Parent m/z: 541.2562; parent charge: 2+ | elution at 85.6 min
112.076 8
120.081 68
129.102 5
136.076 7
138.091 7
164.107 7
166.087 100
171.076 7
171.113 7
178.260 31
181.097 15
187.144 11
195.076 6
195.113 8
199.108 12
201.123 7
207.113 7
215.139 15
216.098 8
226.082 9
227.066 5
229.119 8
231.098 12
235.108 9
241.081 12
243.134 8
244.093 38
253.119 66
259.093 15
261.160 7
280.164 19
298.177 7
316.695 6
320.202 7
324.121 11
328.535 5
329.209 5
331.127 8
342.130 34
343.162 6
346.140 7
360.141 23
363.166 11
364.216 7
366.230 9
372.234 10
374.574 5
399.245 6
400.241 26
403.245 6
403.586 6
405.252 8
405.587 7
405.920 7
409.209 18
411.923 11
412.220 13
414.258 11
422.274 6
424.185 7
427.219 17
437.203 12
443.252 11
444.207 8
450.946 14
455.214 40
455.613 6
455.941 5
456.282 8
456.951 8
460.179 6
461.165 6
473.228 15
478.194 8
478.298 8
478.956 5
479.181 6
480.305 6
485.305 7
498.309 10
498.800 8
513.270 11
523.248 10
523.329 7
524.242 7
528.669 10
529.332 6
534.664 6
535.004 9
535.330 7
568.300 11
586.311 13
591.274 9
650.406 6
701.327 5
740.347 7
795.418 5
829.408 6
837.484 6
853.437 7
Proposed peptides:
* EETLLDQSF (confident, 99%)
Modifications: none; Elemental formula: C47H72N10O19; Explained intensity: 41%; Bonds covered: 7 of 8; Source protein: TIMELESS-interacting protein (TIPIN, Q9BVW5); Location: 275-283; Organism: Homo sapiens; Order taken from the database: none
Interpreted peaks: 166.09 = y1+ +F; 253.12 = y2+ +S; 259.09 = b2+ +EE; 360.14 = b3+ +T; 473.23 = b4+ +L; 586.31 = b5+ +L; 701.33 = b6+ +D; 235.11 = y2-H2O+; 363.17 = y3-H2O+; 478.19 = y4-H2O+; 479.18 = y4-NH3+; 591.27 = y5-H2O+; 241.08 = b2-H2O+; 342.13 = b3-H2O+; 455.21 = b4-H2O+; 568.30 = b5-H2O+; 231.10 = a2+; 331.13 = DQS internal; 443.25 = TLLD internal; 444.21 = LDQS internal; 120.08 = immonium F

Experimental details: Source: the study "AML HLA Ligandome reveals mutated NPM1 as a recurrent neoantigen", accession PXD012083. The sample is from Homo sapiens. Sample conditions: clinical group: acute myeloid leukemia; extract: HLA-bound peptides (immunoprecipitation). Protease digestion: not performed. The data were collected using HCD fragmentation.